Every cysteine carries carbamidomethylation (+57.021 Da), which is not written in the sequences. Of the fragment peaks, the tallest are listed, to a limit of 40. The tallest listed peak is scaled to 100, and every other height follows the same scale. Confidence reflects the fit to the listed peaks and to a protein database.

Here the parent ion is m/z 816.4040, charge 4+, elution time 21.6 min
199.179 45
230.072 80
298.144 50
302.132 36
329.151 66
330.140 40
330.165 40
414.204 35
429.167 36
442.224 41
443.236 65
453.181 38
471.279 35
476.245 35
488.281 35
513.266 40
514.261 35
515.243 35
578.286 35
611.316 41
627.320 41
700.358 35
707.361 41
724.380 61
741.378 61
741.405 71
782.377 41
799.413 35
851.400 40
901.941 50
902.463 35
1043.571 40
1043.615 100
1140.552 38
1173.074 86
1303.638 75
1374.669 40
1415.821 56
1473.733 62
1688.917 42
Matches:
1. IISFGAGWSPTDDLTIDVAYSYLREDETK: 60%
2. another sequence or form: 40%
Explained peaks: 199.179 a2, 302.132 y5-H2O 2+, 901.941 y15 2+, 1140.552 y9, 1303.638 y10, 1374.669 y11, 1473.733 y12

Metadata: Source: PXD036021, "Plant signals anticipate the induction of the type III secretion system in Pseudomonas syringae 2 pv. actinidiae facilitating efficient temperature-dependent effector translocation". Derived from Pseudomonas syringae. Recorded for this sample: material: culture supernatant (secretome); medium: hrp-inducing minimal medium (HIM). enzyme=trypsin. MS instrument: TripleTOF 5600.